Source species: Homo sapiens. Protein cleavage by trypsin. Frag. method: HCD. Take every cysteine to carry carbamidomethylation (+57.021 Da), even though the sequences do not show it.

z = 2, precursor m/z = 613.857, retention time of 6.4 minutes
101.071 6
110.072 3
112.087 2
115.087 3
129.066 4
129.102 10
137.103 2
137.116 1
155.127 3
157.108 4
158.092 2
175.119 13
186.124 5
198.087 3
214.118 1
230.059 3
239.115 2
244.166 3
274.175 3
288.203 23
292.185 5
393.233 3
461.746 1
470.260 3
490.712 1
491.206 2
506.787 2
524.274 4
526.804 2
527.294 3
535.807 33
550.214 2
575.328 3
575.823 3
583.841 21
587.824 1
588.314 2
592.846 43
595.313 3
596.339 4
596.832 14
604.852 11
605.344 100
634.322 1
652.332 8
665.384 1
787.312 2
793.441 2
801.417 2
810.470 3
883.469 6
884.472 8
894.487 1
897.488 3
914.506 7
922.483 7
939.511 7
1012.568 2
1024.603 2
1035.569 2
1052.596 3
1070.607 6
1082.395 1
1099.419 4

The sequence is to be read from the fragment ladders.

Precursor m/z = 613.857, charge = 2+, neutral mass = 1225.699 Da.

Stepping through the y ions from the C-terminus, beginning from water plus a proton (19.018):
y1 175.119: +156.101 = R
y2 288.203: +113.084 = L/I
y? 801.417: +513.214 = a gap, left open
y? 914.506: +113.089 = L/I
y? 1070.607: +156.101 = R
From the final y ion to the full peptide (MH+): 156.10 = R

b series from the N-terminal end, starting value H+ (1.007):
b? 810.470: +809.463 = a gap, left open
b? 939.511: +129.041 = E
b? 1052.596: +113.085 = L/I
Step from the final b ion to the whole peptide (MH+ - H2O): 156.10 = R

Joining the ladders at b 810.470 and y 801.417: 384.17 = a gap, left open

The steps fix RRL<384.17>ELR, where a mass stands for residues that they leave open. Each L may be isoleucine.

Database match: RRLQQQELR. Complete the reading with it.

Gap 384.17 -> QQQ (384.176)
The peptide's calculated mass is 1225.700 Da.

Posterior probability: 99%
Peaks accounted for: {"y1": 175.119, "y2": 288.203, "y6": 801.417, "y7": 914.506, "y8": 1070.607, "y8^2": 535.807, "b6": 810.470, "b7": 939.511, "b7^2": 470.260, "b8": 1052.596, "b8^2": 526.804, "y1-H2O": 157.108, "y1-NH3": 158.092, "y4-H2O": 527.294, "b5-NH3": 665.384, "b6-NH3": 793.441, "b7-NH3": 922.483, "b7-NH3^2": 461.746, "b8-NH3": 1035.569, "a8": 1024.603, "precursor-H2O^2": 604.852, "precursor-NH3^2": 605.344, "imm Q": 101.071, "imm R-NH3": 112.087}